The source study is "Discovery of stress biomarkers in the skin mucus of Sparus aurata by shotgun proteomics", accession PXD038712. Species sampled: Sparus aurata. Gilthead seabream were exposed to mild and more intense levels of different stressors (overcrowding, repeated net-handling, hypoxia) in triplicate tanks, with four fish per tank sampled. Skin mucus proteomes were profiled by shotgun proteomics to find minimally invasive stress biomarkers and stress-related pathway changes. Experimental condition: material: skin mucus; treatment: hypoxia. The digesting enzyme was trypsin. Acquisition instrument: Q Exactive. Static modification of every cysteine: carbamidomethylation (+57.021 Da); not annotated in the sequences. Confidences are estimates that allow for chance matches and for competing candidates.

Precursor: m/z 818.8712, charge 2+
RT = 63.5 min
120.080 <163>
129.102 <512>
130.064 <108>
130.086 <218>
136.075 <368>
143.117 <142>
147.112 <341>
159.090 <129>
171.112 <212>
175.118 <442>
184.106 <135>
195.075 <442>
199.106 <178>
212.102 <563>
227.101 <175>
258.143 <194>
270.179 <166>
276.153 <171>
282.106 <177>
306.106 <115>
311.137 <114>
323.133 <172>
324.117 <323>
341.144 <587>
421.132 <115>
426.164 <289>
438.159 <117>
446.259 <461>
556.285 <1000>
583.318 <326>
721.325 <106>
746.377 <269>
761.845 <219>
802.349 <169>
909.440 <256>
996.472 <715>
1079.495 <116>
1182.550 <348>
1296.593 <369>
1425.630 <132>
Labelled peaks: y1 +K 147.112; y2 +E 276.153; y4 +GL 446.259; y5 +H 583.318; y6 +Y 746.377; y7 +Y 909.440; y8 +S 996.472; y9 +W 1182.550; y10 +N 1296.593; y11 +E 1425.630; y12++ +P 761.845; b2 +NP 212.102; b3 +E 341.144; y1-H2O 129.102; y1-NH3 130.086; y2-H2O 258.143; b2-NH3 195.075; b3-H2O 323.133; b3-NH3 324.117; b4-NH3 438.159; a2 184.106; GL-CO internal 143.117; GL internal 171.112; PE-CO internal 199.106; PE internal 227.101; immonium Y 136.075; immonium W 159.090
Sequences that fit:
#1 NPENWSYYHGLEK 99%
Mods: none | Bond coverage: 11 of 12 | From protein: N-alpha-acetyltransferase 15, NatA auxiliary subunit (NAA15, A0A671YSV6) | Protein positions: 292-304 | Taxon: Sparus aurata | Neutral mass: 1635.728 Da | Order not shown by the fragments: G10-L11